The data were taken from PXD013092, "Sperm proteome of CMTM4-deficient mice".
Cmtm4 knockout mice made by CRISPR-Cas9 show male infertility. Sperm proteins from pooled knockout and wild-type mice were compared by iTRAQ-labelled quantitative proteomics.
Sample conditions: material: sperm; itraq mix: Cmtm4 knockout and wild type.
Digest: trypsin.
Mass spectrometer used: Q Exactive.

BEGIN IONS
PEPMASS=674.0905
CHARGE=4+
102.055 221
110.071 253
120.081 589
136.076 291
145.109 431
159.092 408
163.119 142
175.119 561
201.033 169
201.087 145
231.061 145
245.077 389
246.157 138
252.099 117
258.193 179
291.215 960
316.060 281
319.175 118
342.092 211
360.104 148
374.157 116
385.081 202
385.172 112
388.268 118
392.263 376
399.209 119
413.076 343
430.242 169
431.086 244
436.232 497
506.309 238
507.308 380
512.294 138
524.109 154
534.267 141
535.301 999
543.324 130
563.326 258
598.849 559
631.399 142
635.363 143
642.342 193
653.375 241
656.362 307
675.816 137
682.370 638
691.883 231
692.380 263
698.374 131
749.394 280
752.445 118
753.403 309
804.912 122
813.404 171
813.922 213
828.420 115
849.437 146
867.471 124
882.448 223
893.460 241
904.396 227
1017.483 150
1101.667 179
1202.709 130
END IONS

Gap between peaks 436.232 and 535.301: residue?
Delta = 99.069; match: valine (V) (residue mass 99.068).

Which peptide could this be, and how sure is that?
[+144.1021]-YAGVFAENAEDADGK[+144.1021]DVFNTK[+144.1021], probability 0.99

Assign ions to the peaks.
| m/z | ion |
|---|---|
| 102.055 | imm E |
| 120.081 | imm F |
| 136.076 | imm Y |
| 145.109 | whole tag |
| 201.087 | internal AE |
| 245.077 | internal ED |
| 291.215 | y1 |
| 392.263 | y2 |
| 436.232 | b3 |
| 506.309 | y3 |
| 507.308 | a4 |
| 535.301 | b4 |
| 598.849 | y8^2 |
| 635.363 | y4-H2O |
| 653.375 | y4 |
| 656.362 | y9^2 |
| 682.370 | b5 |
| 691.883 | y10^2 |
| 692.380 | y10^2 M+1 |
| 749.394 | y11^2 |
| 752.445 | y5 |
| 753.403 | b6 |
| 804.912 | y12-H2O^2 |
| 813.922 | y12^2 |
| 849.437 | y13^2 |
| 867.471 | y6 |
| 882.448 | b7 |

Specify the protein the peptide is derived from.
C1GALT1-specific chaperone 1 (C1galt1c1, Q9JMG2), residues 227 to 247.

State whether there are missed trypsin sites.
1, located after K15.